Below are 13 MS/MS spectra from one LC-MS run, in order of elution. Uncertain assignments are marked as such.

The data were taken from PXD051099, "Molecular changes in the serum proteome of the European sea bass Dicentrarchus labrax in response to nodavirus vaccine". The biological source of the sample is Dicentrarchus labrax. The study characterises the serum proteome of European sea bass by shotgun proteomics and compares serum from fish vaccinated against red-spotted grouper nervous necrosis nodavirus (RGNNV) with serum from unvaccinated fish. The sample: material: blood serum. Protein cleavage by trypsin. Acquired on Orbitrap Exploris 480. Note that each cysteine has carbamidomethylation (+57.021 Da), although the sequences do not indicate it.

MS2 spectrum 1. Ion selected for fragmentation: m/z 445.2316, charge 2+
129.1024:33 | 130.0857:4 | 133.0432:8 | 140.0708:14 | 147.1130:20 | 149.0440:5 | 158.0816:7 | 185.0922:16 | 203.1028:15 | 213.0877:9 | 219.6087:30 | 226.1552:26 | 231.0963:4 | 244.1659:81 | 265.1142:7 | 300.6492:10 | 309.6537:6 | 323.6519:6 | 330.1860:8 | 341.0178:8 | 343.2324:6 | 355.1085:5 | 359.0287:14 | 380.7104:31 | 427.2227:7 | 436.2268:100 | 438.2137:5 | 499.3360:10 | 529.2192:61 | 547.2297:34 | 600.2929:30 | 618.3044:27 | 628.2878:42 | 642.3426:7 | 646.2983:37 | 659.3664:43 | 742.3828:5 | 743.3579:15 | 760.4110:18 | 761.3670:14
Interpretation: ETCRVPK - 99%
Fragment ions:
129.1024:33 (y1-H2O) | 130.0857:4 (y1-NH3) | 133.0432:8 (imm. C(cam)) | 140.0708:14 (unknown) | 147.1130:20 (y1) | 149.0440:5 (unknown) | 158.0816:7 (unknown) | 185.0922:16 (unknown) | 203.1028:15 (a2) | 213.0877:9 (b2-H2O) | 219.6087:30 (unknown) | 226.1552:26 (y2-H2O) | 231.0963:4 (b2) | 244.1659:81 (y2) | 265.1142:7 (b4-H2O^2+) | 300.6492:10 (unknown) | 309.6537:6 (unknown) | 323.6519:6 (b5^2+) | 330.1860:8 (y5^2+) | 341.0178:8 (unknown) | 343.2324:6 (y3) | 355.1085:5 (unknown) | 359.0287:14 (unknown) | 380.7104:31 (y6^2+) | 427.2227:7 (unknown) | 436.2268:100 (p-H2O^2+) | 438.2137:5 (unknown) | 499.3360:10 (y4) | 529.2192:61 (b4-H2O) | 547.2297:34 (b4) | 600.2929:30 (unknown) | 618.3044:27 (a5) | 628.2878:42 (b5-H2O) | 642.3426:7 (y5-NH3) | 646.2983:37 (b5) | 659.3664:43 (y5) | 742.3828:5 (unknown) | 743.3579:15 (b6) | 760.4110:18 (y6) | 761.3670:14 (unknown)

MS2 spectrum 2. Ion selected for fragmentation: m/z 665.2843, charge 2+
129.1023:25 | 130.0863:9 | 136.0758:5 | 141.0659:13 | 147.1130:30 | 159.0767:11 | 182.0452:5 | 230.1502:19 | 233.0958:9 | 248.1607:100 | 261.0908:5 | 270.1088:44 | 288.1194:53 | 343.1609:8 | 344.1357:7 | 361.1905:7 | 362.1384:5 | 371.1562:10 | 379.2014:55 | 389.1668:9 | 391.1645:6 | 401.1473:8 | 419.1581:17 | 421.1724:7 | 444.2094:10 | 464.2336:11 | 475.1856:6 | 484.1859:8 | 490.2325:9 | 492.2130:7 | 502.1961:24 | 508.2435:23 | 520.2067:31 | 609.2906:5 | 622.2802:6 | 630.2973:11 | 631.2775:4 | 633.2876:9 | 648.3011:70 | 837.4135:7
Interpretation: DM[+15.9949]TEHTTSYTK - 90%
Fragment ions:
129.1023:25 (y1-H2O) | 130.0863:9 (y1-NH3) | 136.0758:5 (imm. Y) | 141.0659:13 (unknown) | 147.1130:30 (y1) | 159.0767:11 (unknown) | 182.0452:5 (unknown) | 230.1502:19 (y2-H2O) | 233.0958:9 (unknown) | 248.1607:100 (y2) | 261.0908:5 (unknown) | 270.1088:44 (unknown) | 288.1194:53 (unknown) | 343.1609:8 (unknown) | 344.1357:7 (unknown) | 361.1905:7 (unknown) | 362.1384:5 (unknown) | 371.1562:10 (unknown) | 379.2014:55 (unknown) | 389.1668:9 (unknown) | 391.1645:6 (unknown) | 401.1473:8 (unknown) | 419.1581:17 (unknown) | 421.1724:7 (unknown) | 444.2094:10 (unknown) | 464.2336:11 (unknown) | 475.1856:6 (unknown) | 484.1859:8 (unknown) | 490.2325:9 (unknown) | 492.2130:7 (unknown) | 502.1961:24 (unknown) | 508.2435:23 (unknown) | 520.2067:31 (unknown) | 609.2906:5 (unknown) | 622.2802:6 (unknown) | 630.2973:11 (unknown) | 631.2775:4 (unknown) | 633.2876:9 (p-CH4SO^2+) | 648.3011:70 (unknown) | 837.4135:7 (y7)

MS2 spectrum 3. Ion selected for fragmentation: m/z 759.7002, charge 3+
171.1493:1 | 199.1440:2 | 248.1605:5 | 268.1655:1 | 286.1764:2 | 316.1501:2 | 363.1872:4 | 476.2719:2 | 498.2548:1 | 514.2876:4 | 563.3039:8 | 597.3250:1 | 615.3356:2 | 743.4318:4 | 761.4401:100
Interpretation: LNELRDNSMSAQTQEEKQR - 60%; else none of these - 40%
Fragment ions: none

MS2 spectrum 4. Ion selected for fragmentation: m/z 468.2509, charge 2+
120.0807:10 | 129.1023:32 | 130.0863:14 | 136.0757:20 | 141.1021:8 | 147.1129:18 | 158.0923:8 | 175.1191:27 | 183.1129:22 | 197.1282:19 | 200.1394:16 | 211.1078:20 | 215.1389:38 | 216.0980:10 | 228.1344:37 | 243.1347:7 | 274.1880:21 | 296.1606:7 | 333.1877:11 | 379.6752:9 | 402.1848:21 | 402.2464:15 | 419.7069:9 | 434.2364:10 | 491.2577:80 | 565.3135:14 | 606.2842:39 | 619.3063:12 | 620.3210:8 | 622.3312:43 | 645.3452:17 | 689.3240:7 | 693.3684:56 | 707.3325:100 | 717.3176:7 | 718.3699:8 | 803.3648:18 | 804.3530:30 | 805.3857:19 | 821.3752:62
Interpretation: ELAGYQVR - 99%
Fragment ions:
120.0807:10 (unknown) | 129.1023:32 (unknown) | 130.0863:14 (unknown) | 136.0757:20 (imm. Y) | 141.1021:8 (unknown) | 147.1129:18 (unknown) | 158.0923:8 (y1-NH3) | 175.1191:27 (y1) | 183.1129:22 (unknown) | 197.1282:19 (unknown) | 200.1394:16 (unknown) | 211.1078:20 (unknown) | 215.1389:38 (a2) | 216.0980:10 (unknown) | 228.1344:37 (unknown) | 243.1347:7 (b2) | 274.1880:21 (y2) | 296.1606:7 (b3-H2O) | 333.1877:11 (unknown) | 379.6752:9 (unknown) | 402.1848:21 (unknown) | 402.2464:15 (y3) | 419.7069:9 (unknown) | 434.2364:10 (unknown) | 491.2577:80 (unknown) | 565.3135:14 (y4) | 606.2842:39 (unknown) | 619.3063:12 (unknown) | 620.3210:8 (unknown) | 622.3312:43 (y5) | 645.3452:17 (unknown) | 689.3240:7 (unknown) | 693.3684:56 (y6) | 707.3325:100 (unknown) | 717.3176:7 (unknown) | 718.3699:8 (unknown) | 803.3648:18 (unknown) | 804.3530:30 (unknown) | 805.3857:19 (unknown) | 821.3752:62 (unknown)

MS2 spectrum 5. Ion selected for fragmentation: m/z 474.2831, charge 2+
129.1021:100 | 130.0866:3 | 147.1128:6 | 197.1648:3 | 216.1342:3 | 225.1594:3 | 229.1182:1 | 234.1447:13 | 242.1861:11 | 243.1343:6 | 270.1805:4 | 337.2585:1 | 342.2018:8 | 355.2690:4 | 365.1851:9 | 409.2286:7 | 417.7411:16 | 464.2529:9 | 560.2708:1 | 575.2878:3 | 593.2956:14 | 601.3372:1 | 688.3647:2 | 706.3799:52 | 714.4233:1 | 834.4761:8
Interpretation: LKIEVMSK - 99%
Fragment ions:
129.1021:100 (y1-H2O) | 130.0866:3 (y1-NH3) | 147.1128:6 (y1) | 197.1648:3 (unknown) | 216.1342:3 (y2-H2O) | 225.1594:3 (b2-NH3) | 229.1182:1 (internal-EV) | 234.1447:13 (y2) | 242.1861:11 (b2) | 243.1343:6 (internal-IE) | 270.1805:4 (unknown) | 337.2585:1 (b3-H2O) | 342.2018:8 (internal-IEV) | 355.2690:4 (b3) | 365.1851:9 (y3) | 409.2286:7 (y7-NH3^2+) | 417.7411:16 (y7^2+) | 464.2529:9 (y4) | 560.2708:1 (unknown) | 575.2878:3 (y5-H2O) | 593.2956:14 (y5) | 601.3372:1 (unknown) | 688.3647:2 (y6-H2O) | 706.3799:52 (y6) | 714.4233:1 (b6) | 834.4761:8 (y7)

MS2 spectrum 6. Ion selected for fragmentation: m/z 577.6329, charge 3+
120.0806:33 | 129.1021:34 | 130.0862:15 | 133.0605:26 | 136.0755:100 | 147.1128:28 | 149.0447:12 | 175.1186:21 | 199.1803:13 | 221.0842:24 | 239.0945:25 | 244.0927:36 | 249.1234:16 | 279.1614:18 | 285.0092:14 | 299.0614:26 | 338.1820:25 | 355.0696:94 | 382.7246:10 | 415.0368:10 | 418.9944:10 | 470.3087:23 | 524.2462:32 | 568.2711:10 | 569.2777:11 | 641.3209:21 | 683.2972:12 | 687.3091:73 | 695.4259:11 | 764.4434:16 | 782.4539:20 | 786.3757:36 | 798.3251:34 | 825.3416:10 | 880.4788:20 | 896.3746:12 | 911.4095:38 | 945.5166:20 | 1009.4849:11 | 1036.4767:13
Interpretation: LRSLPQSYVYGEYR - 99%
Fragment ions:
120.0806:33 (unknown) | 129.1021:34 (unknown) | 130.0862:15 (unknown) | 133.0605:26 (unknown) | 136.0755:100 (imm. Y) | 147.1128:28 (unknown) | 149.0447:12 (unknown) | 175.1186:21 (y1) | 199.1803:13 (unknown) | 221.0842:24 (unknown) | 239.0945:25 (unknown) | 244.0927:36 (unknown) | 249.1234:16 (unknown) | 279.1614:18 (unknown) | 285.0092:14 (unknown) | 299.0614:26 (unknown) | 338.1820:25 (y2) | 355.0696:94 (unknown) | 382.7246:10 (b7-H2O^2+) | 415.0368:10 (unknown) | 418.9944:10 (unknown) | 470.3087:23 (b4) | 524.2462:32 (y4) | 568.2711:10 (unknown) | 569.2777:11 (unknown) | 641.3209:21 (unknown) | 683.2972:12 (unknown) | 687.3091:73 (y5) | 695.4259:11 (b6) | 764.4434:16 (b7-H2O) | 782.4539:20 (b7) | 786.3757:36 (y6) | 798.3251:34 (unknown) | 825.3416:10 (unknown) | 880.4788:20 (unknown) | 896.3746:12 (unknown) | 911.4095:38 (unknown) | 945.5166:20 (b8) | 1009.4849:11 (unknown) | 1036.4767:13 (y8)

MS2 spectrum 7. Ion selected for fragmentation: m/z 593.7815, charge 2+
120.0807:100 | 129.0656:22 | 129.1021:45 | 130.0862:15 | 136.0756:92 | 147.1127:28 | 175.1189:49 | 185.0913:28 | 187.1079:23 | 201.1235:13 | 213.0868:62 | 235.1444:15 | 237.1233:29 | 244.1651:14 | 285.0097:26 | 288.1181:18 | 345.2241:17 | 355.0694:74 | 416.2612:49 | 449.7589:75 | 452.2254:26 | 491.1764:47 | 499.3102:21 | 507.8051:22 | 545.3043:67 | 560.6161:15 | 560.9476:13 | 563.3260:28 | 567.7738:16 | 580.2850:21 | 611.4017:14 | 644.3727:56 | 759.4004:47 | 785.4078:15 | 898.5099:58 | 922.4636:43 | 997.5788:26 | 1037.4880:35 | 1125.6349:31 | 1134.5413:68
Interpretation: QDGTVNFFMK - 60%; else none of these - 40%
Fragment ions:
120.0807:100 (imm. F) | 129.0656:22 (unknown) | 129.1021:45 (y1-H2O) | 130.0862:15 (y1-NH3) | 136.0756:92 (unknown) | 147.1127:28 (y1) | 175.1189:49 (unknown) | 185.0913:28 (unknown) | 187.1079:23 (unknown) | 201.1235:13 (unknown) | 213.0868:62 (unknown) | 235.1444:15 (unknown) | 237.1233:29 (unknown) | 244.1651:14 (unknown) | 285.0097:26 (unknown) | 288.1181:18 (unknown) | 345.2241:17 (unknown) | 355.0694:74 (unknown) | 416.2612:49 (unknown) | 449.7589:75 (unknown) | 452.2254:26 (unknown) | 491.1764:47 (unknown) | 499.3102:21 (unknown) | 507.8051:22 (unknown) | 545.3043:67 (unknown) | 560.6161:15 (unknown) | 560.9476:13 (unknown) | 563.3260:28 (unknown) | 567.7738:16 (unknown) | 580.2850:21 (unknown) | 611.4017:14 (unknown) | 644.3727:56 (unknown) | 759.4004:47 (unknown) | 785.4078:15 (y6) | 898.5099:58 (unknown) | 922.4636:43 (unknown) | 997.5788:26 (unknown) | 1037.4880:35 (unknown) | 1125.6349:31 (unknown) | 1134.5413:68 (unknown)

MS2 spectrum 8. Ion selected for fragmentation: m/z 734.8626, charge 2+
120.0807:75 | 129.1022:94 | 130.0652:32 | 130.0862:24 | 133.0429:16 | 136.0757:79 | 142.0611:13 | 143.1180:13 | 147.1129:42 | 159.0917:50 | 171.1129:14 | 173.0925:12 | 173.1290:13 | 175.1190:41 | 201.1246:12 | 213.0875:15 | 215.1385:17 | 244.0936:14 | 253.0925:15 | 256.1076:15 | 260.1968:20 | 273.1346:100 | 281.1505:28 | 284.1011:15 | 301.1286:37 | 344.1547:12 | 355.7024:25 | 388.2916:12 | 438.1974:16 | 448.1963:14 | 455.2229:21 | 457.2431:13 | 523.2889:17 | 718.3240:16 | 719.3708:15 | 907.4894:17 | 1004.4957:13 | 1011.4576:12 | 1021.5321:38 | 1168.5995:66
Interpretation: NWFNDQFEKLK - 99%
Fragment ions:
120.0807:75 (imm. F) | 129.1022:94 (y1-H2O) | 130.0652:32 (unknown) | 130.0862:24 (y1-NH3) | 133.0429:16 (unknown) | 136.0757:79 (unknown) | 142.0611:13 (unknown) | 143.1180:13 (unknown) | 147.1129:42 (y1) | 159.0917:50 (imm. W) | 171.1129:14 (unknown) | 173.0925:12 (unknown) | 173.1290:13 (unknown) | 175.1190:41 (unknown) | 201.1246:12 (unknown) | 213.0875:15 (unknown) | 215.1385:17 (unknown) | 244.0936:14 (internal-DQ) | 253.0925:15 (unknown) | 256.1076:15 (unknown) | 260.1968:20 (y2) | 273.1346:100 (a2) | 281.1505:28 (unknown) | 284.1011:15 (b2-NH3) | 301.1286:37 (b2) | 344.1547:12 (unknown) | 355.7024:25 (unknown) | 388.2916:12 (y3) | 438.1974:16 (unknown) | 448.1963:14 (b3) | 455.2229:21 (unknown) | 457.2431:13 (unknown) | 523.2889:17 (unknown) | 718.3240:16 (unknown) | 719.3708:15 (unknown) | 907.4894:17 (y7) | 1004.4957:13 (y8-NH3) | 1011.4576:12 (unknown) | 1021.5321:38 (y8) | 1168.5995:66 (y9)

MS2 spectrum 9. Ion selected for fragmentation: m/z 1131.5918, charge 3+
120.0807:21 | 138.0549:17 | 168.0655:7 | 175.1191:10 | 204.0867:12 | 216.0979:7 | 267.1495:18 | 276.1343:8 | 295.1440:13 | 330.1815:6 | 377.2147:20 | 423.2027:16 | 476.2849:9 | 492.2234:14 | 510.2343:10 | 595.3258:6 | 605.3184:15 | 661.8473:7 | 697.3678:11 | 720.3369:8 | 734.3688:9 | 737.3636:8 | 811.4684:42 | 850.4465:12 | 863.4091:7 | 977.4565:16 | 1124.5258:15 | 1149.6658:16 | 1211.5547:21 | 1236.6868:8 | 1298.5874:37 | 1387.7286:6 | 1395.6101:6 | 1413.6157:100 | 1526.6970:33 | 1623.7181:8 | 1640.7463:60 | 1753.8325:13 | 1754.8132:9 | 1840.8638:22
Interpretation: HRTIMSEPTVIGAIASSGGSGFSPQLPPIETVR - 60%; else none of these - 40%
Fragment ions:
120.0807:21 (imm. F) | 138.0549:17 (unknown) | 168.0655:7 (unknown) | 175.1191:10 (y1) | 204.0867:12 (unknown) | 216.0979:7 (unknown) | 267.1495:18 (unknown) | 276.1343:8 (unknown) | 295.1440:13 (unknown) | 330.1815:6 (unknown) | 377.2147:20 (unknown) | 423.2027:16 (unknown) | 476.2849:9 (unknown) | 492.2234:14 (unknown) | 510.2343:10 (unknown) | 595.3258:6 (unknown) | 605.3184:15 (unknown) | 661.8473:7 (b12^2+) | 697.3678:11 (b13^2+) | 720.3369:8 (unknown) | 734.3688:9 (unknown) | 737.3636:8 (unknown) | 811.4684:42 (y7) | 850.4465:12 (unknown) | 863.4091:7 (unknown) | 977.4565:16 (unknown) | 1124.5258:15 (unknown) | 1149.6658:16 (y10) | 1211.5547:21 (unknown) | 1236.6868:8 (y11) | 1298.5874:37 (unknown) | 1387.7286:6 (unknown) | 1395.6101:6 (unknown) | 1413.6157:100 (unknown) | 1526.6970:33 (unknown) | 1623.7181:8 (unknown) | 1640.7463:60 (unknown) | 1753.8325:13 (unknown) | 1754.8132:9 (unknown) | 1840.8638:22 (unknown)
Looks chimeric with: FFQSLNIDSSFNEEEVTTR, charge 2, m/z 1132.03; its peaks: 295.14 -> b2; 377.21 -> y3; 423.20 -> b3; 476.28 -> y4; 510.23 -> b4; 734.37 -> y6; 737.36 -> b6; 850.45 -> b7; 863.41 -> y7; 977.46 -> y8; 1124.53 -> y9; 1211.55 -> y10; 1298.59 -> y11; 1413.62 -> y12; 1526.70 -> y13; 1640.75 -> y14; 1753.83 -> y15; 1840.86 -> y16

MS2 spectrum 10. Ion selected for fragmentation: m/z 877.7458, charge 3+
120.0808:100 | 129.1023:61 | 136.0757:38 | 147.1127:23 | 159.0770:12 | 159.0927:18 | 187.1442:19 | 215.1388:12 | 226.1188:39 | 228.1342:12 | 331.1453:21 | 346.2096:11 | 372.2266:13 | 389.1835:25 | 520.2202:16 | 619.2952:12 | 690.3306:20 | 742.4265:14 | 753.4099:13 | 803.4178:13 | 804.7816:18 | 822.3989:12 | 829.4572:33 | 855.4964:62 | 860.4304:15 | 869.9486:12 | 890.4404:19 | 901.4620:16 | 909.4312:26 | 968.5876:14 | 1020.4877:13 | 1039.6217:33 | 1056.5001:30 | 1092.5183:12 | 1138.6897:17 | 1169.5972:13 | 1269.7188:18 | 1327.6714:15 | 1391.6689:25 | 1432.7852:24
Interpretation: TGFGSAAGEYWLGLETMHLM[+15.9949]TQSK - 90%
Fragment ions:
120.0808:100 (imm. F) | 129.1023:61 (y1-H2O) | 136.0757:38 (imm. Y) | 147.1127:23 (y1) | 159.0770:12 (b2) | 159.0927:18 (imm. W) | 187.1442:19 (unknown) | 215.1388:12 (unknown) | 226.1188:39 (unknown) | 228.1342:12 (unknown) | 331.1453:21 (unknown) | 346.2096:11 (unknown) | 372.2266:13 (unknown) | 389.1835:25 (unknown) | 520.2202:16 (unknown) | 619.2952:12 (unknown) | 690.3306:20 (unknown) | 742.4265:14 (unknown) | 753.4099:13 (unknown) | 803.4178:13 (unknown) | 804.7816:18 (unknown) | 822.3989:12 (unknown) | 829.4572:33 (unknown) | 855.4964:62 (unknown) | 860.4304:15 (y7) | 869.9486:12 (unknown) | 890.4404:19 (unknown) | 901.4620:16 (unknown) | 909.4312:26 (unknown) | 968.5876:14 (unknown) | 1020.4877:13 (y17^2+) | 1039.6217:33 (unknown) | 1056.5001:30 (unknown) | 1092.5183:12 (y9) | 1138.6897:17 (unknown) | 1169.5972:13 (unknown) | 1269.7188:18 (unknown) | 1327.6714:15 (y12-CH4SO) | 1391.6689:25 (y12) | 1432.7852:24 (unknown)

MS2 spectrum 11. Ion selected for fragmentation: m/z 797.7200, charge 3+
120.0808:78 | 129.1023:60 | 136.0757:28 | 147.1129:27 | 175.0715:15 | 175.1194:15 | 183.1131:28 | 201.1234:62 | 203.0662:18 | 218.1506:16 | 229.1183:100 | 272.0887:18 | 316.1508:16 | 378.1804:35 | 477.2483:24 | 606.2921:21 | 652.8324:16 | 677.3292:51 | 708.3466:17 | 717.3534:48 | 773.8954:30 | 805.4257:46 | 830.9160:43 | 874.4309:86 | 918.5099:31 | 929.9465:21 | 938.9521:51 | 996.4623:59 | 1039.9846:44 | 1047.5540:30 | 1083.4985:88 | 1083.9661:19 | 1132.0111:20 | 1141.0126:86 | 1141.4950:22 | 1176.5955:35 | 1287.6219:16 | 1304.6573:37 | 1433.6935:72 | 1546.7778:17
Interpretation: KFFQSLNIDSSFNEEEVTTR - 60%; else none of these - 40%
Fragment ions:
120.0808:78 (imm. F) | 129.1023:60 (unknown) | 136.0757:28 (unknown) | 147.1129:27 (unknown) | 175.0715:15 (unknown) | 175.1194:15 (y1) | 183.1131:28 (unknown) | 201.1234:62 (unknown) | 203.0662:18 (unknown) | 218.1506:16 (unknown) | 229.1183:100 (unknown) | 272.0887:18 (unknown) | 316.1508:16 (unknown) | 378.1804:35 (unknown) | 477.2483:24 (unknown) | 606.2921:21 (y10^2+) | 652.8324:16 (unknown) | 677.3292:51 (unknown) | 708.3466:17 (unknown) | 717.3534:48 (y6-NH3) | 773.8954:30 (unknown) | 805.4257:46 (unknown) | 830.9160:43 (unknown) | 874.4309:86 (unknown) | 918.5099:31 (unknown) | 929.9465:21 (unknown) | 938.9521:51 (unknown) | 996.4623:59 (unknown) | 1039.9846:44 (unknown) | 1047.5540:30 (unknown) | 1083.4985:88 (unknown) | 1083.9661:19 (unknown) | 1132.0111:20 (y19^2+) | 1141.0126:86 (unknown) | 1141.4950:22 (unknown) | 1176.5955:35 (unknown) | 1287.6219:16 (unknown) | 1304.6573:37 (unknown) | 1433.6935:72 (unknown) | 1546.7778:17 (unknown)

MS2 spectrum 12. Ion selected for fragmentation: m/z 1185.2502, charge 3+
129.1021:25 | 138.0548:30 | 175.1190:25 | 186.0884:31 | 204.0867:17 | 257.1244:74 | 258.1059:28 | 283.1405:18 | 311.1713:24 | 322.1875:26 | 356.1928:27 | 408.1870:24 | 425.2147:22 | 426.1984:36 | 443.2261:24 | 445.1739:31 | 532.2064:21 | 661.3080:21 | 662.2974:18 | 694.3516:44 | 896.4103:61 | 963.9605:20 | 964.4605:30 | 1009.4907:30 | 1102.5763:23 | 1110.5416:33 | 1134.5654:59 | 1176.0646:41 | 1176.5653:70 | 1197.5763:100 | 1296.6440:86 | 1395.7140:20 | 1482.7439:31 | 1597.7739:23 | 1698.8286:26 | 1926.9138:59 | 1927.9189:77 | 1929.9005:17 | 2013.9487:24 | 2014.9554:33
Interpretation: GEALTEETDVQLPDNM[+15.9949]IDGSAHATLSVLGDILGR - 60%; else none of these - 40%
Fragment ions:
129.1021:25 (unknown) | 138.0548:30 (unknown) | 175.1190:25 (y1) | 186.0884:31 (unknown) | 204.0867:17 (unknown) | 257.1244:74 (unknown) | 258.1059:28 (b3) | 283.1405:18 (unknown) | 311.1713:24 (unknown) | 322.1875:26 (unknown) | 356.1928:27 (unknown) | 408.1870:24 (unknown) | 425.2147:22 (unknown) | 426.1984:36 (unknown) | 443.2261:24 (unknown) | 445.1739:31 (unknown) | 532.2064:21 (unknown) | 661.3080:21 (unknown) | 662.2974:18 (unknown) | 694.3516:44 (unknown) | 896.4103:61 (unknown) | 963.9605:20 (unknown) | 964.4605:30 (unknown) | 1009.4907:30 (unknown) | 1102.5763:23 (y22-CH4SO^2+) | 1110.5416:33 (unknown) | 1134.5654:59 (y22^2+) | 1176.0646:41 (unknown) | 1176.5653:70 (unknown) | 1197.5763:100 (unknown) | 1296.6440:86 (unknown) | 1395.7140:20 (unknown) | 1482.7439:31 (unknown) | 1597.7739:23 (unknown) | 1698.8286:26 (unknown) | 1926.9138:59 (unknown) | 1927.9189:77 (unknown) | 1929.9005:17 (unknown) | 2013.9487:24 (unknown) | 2014.9554:33 (unknown)

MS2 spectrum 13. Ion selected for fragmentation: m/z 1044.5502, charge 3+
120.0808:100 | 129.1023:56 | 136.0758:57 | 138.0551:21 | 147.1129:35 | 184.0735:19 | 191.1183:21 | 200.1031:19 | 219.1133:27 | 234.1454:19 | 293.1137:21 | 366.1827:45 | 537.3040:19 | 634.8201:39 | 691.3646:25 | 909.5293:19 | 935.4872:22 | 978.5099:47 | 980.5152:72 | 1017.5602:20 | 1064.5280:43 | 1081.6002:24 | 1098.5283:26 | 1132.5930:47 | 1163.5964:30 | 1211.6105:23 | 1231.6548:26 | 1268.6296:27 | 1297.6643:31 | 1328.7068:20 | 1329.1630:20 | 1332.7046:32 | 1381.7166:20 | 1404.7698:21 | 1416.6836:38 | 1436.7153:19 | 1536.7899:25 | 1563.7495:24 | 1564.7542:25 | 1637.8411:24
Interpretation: KHDATMSVLDIGLLTGFTVDTNDLNLLSK - 90%
Fragment ions:
120.0808:100 (imm. F) | 129.1023:56 (y1-H2O) | 136.0758:57 (unknown) | 138.0551:21 (unknown) | 147.1129:35 (y1) | 184.0735:19 (unknown) | 191.1183:21 (unknown) | 200.1031:19 (unknown) | 219.1133:27 (unknown) | 234.1454:19 (y2) | 293.1137:21 (unknown) | 366.1827:45 (unknown) | 537.3040:19 (unknown) | 634.8201:39 (b12^2+) | 691.3646:25 (b13^2+) | 909.5293:19 (unknown) | 935.4872:22 (unknown) | 978.5099:47 (unknown) | 980.5152:72 (unknown) | 1017.5602:20 (y9) | 1064.5280:43 (unknown) | 1081.6002:24 (unknown) | 1098.5283:26 (b10) | 1132.5930:47 (y10) | 1163.5964:30 (unknown) | 1211.6105:23 (b11) | 1231.6548:26 (y11) | 1268.6296:27 (b12) | 1297.6643:31 (unknown) | 1328.7068:20 (unknown) | 1329.1630:20 (unknown) | 1332.7046:32 (y12) | 1381.7166:20 (b13) | 1404.7698:21 (unknown) | 1416.6836:38 (unknown) | 1436.7153:19 (unknown) | 1536.7899:25 (y14) | 1563.7495:24 (unknown) | 1564.7542:25 (unknown) | 1637.8411:24 (y15)